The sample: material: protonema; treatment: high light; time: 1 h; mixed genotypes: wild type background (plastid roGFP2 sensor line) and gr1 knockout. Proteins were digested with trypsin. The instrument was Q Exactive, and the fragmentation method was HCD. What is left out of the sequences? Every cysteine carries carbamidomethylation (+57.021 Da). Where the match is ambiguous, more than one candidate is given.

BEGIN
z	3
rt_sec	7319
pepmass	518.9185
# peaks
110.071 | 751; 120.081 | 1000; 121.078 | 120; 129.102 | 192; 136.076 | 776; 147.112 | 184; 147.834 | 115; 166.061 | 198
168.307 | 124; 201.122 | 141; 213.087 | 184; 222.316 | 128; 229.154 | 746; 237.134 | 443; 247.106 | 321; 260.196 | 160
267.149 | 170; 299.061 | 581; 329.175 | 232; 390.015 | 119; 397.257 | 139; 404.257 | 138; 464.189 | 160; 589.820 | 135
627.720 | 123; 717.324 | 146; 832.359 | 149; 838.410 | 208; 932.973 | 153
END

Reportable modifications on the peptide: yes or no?
Negative.

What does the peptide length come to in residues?
Length: 12 residues.

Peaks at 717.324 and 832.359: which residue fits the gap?
Observed 115.035, residue mass 115.027, matched to aspartate (D).

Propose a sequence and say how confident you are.
- VHFFDADYYHIK: high

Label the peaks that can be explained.
mz,ion
147.112,y1
260.196,y2
397.257,y3
838.410,y6
237.134,b2
717.324,b6
832.359,b7
129.102,y1-H2O
464.189,int YYH
110.071,imm H
120.081,imm F
136.076,imm Y

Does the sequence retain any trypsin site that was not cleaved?
The peptide contains none.

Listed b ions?
b2, b6 and b7.

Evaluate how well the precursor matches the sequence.
Computed m/z 518.9174, giving +2.2 ppm error.

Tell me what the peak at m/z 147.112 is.
m/z 147.112 is due to y1, that is, the last residue (K), charge 1+.